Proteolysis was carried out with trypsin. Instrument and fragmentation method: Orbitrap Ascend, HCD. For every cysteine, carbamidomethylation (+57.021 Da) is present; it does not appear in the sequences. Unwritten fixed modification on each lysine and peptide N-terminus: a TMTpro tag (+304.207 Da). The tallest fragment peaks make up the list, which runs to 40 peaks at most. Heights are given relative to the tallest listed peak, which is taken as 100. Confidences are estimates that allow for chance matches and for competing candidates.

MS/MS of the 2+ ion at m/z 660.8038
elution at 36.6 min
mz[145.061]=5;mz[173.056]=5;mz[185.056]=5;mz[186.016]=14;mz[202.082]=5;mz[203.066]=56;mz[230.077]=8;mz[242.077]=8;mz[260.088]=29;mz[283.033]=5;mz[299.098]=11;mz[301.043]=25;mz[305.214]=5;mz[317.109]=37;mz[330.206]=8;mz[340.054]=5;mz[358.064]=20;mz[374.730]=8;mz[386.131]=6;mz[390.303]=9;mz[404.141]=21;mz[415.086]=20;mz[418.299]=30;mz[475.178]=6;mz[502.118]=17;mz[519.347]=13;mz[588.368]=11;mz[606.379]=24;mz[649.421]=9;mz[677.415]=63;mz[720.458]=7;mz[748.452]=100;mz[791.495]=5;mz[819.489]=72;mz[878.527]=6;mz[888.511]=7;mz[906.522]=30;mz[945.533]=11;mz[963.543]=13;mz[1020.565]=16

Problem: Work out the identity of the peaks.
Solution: 145.061 int. SG | 173.056 int. GD | 186.016 y1 | 202.082 int. SGG | 203.066 y2-H3PO4 | 230.077 int. GGD | 260.088 y3-H3PO4 | 283.033 y2-H2O | 301.043 y2 | 305.214 whole tag | 317.109 y4-H3PO4 | 340.054 y3-H2O | 358.064 y3 | 390.303 a1 | 404.141 y5-H3PO4 | 415.086 y4 | 418.299 b1 | 475.178 y6-H3PO4 | 502.118 y5 | 519.347 b2 | 588.368 b3-H2O | 606.379 b3 | 649.421 a4 | 677.415 b4 | 720.458 a5 | 748.452 b5 | 791.495 a6 | 819.489 b6 | 878.527 a7 | 888.511 b7-H2O | 906.522 b7 | 945.533 b8-H2O | 963.543 b8 | 1020.565 b9

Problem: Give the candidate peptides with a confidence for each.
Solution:
- ITSAAASGGDS[Phospho]: firm, 99%

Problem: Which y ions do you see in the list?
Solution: y1, y2, y3, y4 and y5.

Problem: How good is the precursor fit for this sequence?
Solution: m/z calculated: 660.8038. Resulting error: 0.0 ppm.

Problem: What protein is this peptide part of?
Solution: GRAM domain-containing protein 4 (GRAMD4, Q6IC98), residues 568 to 578.

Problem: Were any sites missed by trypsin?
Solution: There are none.